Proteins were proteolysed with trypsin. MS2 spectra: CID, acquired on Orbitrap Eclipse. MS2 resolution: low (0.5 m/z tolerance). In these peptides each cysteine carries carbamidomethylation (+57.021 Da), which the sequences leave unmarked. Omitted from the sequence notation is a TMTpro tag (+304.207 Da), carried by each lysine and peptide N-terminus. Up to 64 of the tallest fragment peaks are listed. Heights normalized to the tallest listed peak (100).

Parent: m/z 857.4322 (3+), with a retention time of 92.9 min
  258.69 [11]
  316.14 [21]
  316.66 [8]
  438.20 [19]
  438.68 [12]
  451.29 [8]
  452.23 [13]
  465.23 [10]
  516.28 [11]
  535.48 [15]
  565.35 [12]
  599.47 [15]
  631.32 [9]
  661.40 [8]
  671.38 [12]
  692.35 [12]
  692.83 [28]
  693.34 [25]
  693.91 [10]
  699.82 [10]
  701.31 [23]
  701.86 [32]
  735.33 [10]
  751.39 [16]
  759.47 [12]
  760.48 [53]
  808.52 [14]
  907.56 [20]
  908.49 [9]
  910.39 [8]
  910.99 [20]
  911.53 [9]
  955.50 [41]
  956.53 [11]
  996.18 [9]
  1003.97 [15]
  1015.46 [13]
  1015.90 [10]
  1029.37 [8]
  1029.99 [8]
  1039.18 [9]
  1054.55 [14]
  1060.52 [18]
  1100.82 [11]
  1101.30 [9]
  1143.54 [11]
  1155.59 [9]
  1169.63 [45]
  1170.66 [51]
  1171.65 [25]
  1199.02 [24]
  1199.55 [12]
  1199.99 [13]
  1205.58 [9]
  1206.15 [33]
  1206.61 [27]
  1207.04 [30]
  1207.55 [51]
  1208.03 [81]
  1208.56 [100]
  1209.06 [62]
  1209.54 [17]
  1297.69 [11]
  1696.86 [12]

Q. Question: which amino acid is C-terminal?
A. The residue is arginine (R).

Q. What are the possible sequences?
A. FIGEGVFDQLGLDEDDANRR
Probability correct: 0.99

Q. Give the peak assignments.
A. 258.69: y4^2, 316.14: y5^2, 438.20: y7^2, 452.23: b1, 516.28: y4, 565.35: b2, 631.32: y5, 692.35: y12-18^2, 751.39: b4, 808.52: b5, 907.56: b6, 908.49: b6 iso1, 910.39: y16^2, 1054.55: b7, 1143.54: y10-17, 1169.63: b8, 1199.02: b19^2, 1297.69: b9

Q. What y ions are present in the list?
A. y4, y5, y7 and y16.

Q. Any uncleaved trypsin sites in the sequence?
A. The number of missed sites is 1: after R19.

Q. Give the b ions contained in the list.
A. b1, b2, b4, b5, b6, b7, b8, b9 and b19.

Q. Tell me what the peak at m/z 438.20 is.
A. The identity of the m/z 438.20 peak is y7^2: the last 7 residues (EDDANRR), charge 2+.